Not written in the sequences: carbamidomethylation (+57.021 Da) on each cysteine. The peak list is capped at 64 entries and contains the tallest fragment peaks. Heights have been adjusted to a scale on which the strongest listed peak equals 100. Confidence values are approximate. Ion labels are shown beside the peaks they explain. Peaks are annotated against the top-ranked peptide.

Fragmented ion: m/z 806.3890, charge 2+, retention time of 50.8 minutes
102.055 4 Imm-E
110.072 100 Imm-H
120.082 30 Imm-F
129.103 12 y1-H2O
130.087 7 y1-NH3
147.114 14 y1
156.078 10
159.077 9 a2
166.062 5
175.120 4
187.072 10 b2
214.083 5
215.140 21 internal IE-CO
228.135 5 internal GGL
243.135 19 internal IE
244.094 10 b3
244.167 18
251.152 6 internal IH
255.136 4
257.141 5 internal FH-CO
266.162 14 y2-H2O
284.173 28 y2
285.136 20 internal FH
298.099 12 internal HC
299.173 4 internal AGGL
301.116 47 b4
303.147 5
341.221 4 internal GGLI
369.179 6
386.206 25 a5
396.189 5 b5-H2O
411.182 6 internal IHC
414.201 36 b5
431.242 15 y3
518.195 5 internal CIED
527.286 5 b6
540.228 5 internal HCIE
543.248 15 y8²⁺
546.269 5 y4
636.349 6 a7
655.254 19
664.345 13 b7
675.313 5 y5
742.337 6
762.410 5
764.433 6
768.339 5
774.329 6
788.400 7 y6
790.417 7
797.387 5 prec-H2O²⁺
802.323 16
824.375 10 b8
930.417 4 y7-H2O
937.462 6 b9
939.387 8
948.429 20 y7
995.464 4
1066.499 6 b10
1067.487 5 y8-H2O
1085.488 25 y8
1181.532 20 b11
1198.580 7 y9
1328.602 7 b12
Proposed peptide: DAGGLIHCIEDFHK, high
PTMs: only the fixed ones | Error: +7.6 ppm | Bond coverage: 12 of 13 | From protein: Lipoma-preferred partner (LPP, Q93052) | Measured neutral mass: 1610.763 Da

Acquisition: Derived from Homo sapiens. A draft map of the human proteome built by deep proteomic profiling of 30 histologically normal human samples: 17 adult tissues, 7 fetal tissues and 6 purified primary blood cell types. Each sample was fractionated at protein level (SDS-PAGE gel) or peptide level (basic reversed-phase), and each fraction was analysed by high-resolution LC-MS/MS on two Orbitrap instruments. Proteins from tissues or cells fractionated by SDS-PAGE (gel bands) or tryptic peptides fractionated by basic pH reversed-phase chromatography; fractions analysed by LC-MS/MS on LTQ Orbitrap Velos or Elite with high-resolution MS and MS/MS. Sample conditions: clinical group: histologically normal; time: adult; material: liver; extract: basic reversed-phase peptide fractionation; method: basic reversed-phase fractionation, LTQ Orbitrap Velos; fraction: 05. These are HCD spectra.